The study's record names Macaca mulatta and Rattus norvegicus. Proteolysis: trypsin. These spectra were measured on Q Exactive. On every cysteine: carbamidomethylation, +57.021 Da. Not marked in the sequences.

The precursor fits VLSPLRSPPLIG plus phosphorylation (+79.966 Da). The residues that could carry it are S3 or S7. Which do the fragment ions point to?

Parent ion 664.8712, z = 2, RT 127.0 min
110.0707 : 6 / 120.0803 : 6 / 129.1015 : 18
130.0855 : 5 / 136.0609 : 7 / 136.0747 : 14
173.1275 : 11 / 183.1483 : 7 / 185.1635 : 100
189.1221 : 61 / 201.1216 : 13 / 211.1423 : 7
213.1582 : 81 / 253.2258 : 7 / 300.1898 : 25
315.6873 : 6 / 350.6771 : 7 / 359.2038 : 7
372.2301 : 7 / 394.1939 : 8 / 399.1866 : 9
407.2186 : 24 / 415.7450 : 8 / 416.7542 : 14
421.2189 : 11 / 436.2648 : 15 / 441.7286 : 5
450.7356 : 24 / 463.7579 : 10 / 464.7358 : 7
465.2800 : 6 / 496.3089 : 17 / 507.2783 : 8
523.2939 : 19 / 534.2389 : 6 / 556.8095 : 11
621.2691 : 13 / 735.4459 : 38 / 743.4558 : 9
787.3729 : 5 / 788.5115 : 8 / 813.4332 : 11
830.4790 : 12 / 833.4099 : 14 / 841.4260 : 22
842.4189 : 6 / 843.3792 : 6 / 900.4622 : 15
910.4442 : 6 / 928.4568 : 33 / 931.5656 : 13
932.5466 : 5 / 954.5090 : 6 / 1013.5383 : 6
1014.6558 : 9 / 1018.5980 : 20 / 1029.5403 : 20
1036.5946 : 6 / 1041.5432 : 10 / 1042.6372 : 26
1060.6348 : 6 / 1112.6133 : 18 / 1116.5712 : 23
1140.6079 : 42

VLSPLRS[+79.9663]PPLIG, with S7 as the site. b3 at 300.1898 and y9 at 1029.5403 can be explained by S7 but not by S3.

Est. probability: 0.99
Fragment annotation: 173.13 = internal-LS-CO | 183.15 = internal-PL-CO | 185.16 = a2 | 189.12 = y2 | 201.12 = internal-LS | 211.14 = internal-PL | 213.16 = b2 | 300.19 = b3 | 416.75 = b8-H3PO4^2 | 465.28 = b9-H3PO4^2 | 496.31 = y5 | 534.24 = internal-PLRS[+79.9663] | 735.45 = b7-H3PO4 | 931.57 = y9-H3PO4 | 1018.60 = y10-H3PO4 | 1029.54 = y9 | 1042.64 = b10-H3PO4 | 1112.61 = a10 | 1116.57 = y10 | 1140.61 = b10